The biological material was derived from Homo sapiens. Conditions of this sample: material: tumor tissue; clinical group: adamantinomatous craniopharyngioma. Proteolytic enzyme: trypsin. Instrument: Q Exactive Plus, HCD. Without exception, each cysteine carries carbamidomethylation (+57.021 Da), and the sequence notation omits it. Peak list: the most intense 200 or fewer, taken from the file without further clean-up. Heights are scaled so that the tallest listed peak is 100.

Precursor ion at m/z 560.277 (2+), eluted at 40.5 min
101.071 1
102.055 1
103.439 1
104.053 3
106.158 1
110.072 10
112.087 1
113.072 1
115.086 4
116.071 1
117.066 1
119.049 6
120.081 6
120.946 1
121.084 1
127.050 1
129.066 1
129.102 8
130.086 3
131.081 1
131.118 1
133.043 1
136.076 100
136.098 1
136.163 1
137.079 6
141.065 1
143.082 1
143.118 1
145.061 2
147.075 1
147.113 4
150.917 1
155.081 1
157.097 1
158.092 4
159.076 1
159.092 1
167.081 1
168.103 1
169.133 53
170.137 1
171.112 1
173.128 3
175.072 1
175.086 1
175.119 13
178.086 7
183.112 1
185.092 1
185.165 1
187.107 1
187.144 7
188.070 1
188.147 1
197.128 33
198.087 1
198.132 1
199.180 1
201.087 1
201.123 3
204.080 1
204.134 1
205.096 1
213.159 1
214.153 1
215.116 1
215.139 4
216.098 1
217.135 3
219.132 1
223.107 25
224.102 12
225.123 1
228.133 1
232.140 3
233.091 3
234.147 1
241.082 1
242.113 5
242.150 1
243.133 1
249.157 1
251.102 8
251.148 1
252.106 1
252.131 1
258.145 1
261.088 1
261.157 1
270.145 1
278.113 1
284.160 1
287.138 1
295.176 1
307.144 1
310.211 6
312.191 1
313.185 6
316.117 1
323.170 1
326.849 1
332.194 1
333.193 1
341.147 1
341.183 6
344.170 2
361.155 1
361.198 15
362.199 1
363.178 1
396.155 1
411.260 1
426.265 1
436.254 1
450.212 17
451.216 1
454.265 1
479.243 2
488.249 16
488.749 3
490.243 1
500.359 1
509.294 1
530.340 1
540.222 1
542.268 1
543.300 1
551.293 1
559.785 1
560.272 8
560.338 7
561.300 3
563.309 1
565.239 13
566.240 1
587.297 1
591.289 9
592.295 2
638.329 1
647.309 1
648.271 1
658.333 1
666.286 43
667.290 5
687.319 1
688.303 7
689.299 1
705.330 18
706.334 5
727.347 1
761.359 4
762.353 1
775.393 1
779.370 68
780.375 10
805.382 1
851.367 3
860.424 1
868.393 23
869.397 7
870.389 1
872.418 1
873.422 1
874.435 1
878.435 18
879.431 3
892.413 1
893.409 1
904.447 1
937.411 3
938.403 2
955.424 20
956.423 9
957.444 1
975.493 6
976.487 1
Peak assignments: y1 at 175.119; y2 at 232.140; y3 at 363.178; y4 at 450.212; y5 at 565.239; y6 at 666.286; y7 at 779.370; y8 at 878.435; y9 at 975.493; y9++ at 488.249; b2 at 145.061; b3 at 242.113; b4 at 341.183; b5 at 454.265; y1-NH3 at 158.092; y2-NH3 at 215.116; y6-H2O at 648.271; y7-H2O at 761.359; y8-H2O at 860.424; y9-H2O++ at 479.243; b2-H2O at 127.050; b3-H2O at 224.102; b4-H2O at 323.170; b5-H2O at 436.254; a2 at 117.066; a4 at 313.185; precursor++ at 560.272; internal SPV at 284.160; internal PVL at 310.211; internal PVLT at 411.260; M immonium at 104.053; R-NH3 immonium at 112.087; y4 13C at 451.216; y9++ 13C at 488.749; y5 13C at 566.240; y6 13C at 667.290; y7 13C at 780.375; y8 13C at 879.431; y9 13C at 976.487
Proposed peptide: GSPVLTDSMGR
Probability: 0.99
Molecular formula: C45H78N14O17S; Calculated mass: 1118.5390 Da; Share of listed intensity explained: 36%; Bonds covered: 9 of 10; Protein match: Hemicentin-1 (HMCN1, Q96RW7); Position in protein: 2234-2244; Observed mass: 1118.539 Da; Order taken from the database: G1-S2
Probable second peptide in the scan: YSYNTEWR/2 at m/z 559.75, with b2 at 251.102; y2 at 361.198; y3 at 490.243; y4 at 591.289; y5 at 705.330; y6 at 868.393; y7 at 955.424